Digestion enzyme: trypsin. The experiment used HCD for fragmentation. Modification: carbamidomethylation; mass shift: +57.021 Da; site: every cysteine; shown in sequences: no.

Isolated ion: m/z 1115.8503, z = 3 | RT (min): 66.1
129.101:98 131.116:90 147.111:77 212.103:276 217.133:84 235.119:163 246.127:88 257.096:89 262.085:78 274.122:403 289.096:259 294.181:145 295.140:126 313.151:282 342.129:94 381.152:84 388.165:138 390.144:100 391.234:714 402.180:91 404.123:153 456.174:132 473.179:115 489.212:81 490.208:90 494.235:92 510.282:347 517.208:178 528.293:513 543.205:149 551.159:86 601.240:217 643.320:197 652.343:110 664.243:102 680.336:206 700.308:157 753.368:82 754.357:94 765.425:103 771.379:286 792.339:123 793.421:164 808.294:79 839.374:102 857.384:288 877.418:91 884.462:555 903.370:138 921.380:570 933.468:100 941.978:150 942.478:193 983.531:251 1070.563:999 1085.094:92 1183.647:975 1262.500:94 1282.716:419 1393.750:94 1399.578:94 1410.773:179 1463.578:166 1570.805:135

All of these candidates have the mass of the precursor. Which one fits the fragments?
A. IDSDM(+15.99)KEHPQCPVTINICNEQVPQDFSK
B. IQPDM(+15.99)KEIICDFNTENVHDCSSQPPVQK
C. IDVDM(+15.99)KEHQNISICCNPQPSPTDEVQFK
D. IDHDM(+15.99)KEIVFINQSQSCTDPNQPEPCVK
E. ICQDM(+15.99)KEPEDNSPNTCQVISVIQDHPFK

E.

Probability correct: 99%
Ions assigned:
y(1): 147.111
y(2): 294.181
y(3): 391.234
y(4): 528.293
y(5): 643.320
y(6): 771.379
y(7): 884.462
y(8): 983.531
y(9): 1070.563
y(10): 1183.647
y(11): 1282.716
y(12): 1410.773
y(13): 1570.805
y(16)(2+): 941.978
b(2): 274.122
b(3): 402.180
b(4): 517.208
b(5): 664.243
b(6): 792.339
b(7): 921.380
b(10): 1262.500
b(12): 1463.578
y(1)-H2O: 129.101
y(4)-H2O: 510.282
y(6)-H2O: 753.368
y(6)-NH3: 754.357
y(12)-NH3: 1393.750
y(16)-NH3(2+): 933.468
b(7)-CH4SO: 857.384
b(7)-H2O: 903.370
b(12)-CH4SO: 1399.578
a(2): 246.127
a(4): 489.212
internal-PN: 212.103
internal-HP: 235.119
internal-TC: 262.085
internal-CQ: 289.096
internal-PNT-H2O: 295.140
internal-PNT: 313.151
internal-PED: 342.129
internal-QDH: 381.152
internal-CQV: 388.165
internal-TCQ: 390.144
internal-CQD: 404.123
internal-PEDN: 456.174
internal-PNTC: 473.179
internal-IQDH: 494.235
internal-PEDNS: 543.205
internal-CQDM(+15.99): 551.159
internal-PNTCQ: 601.240
internal-PNTCQV: 700.308
y(16)(2+) iso1: 942.478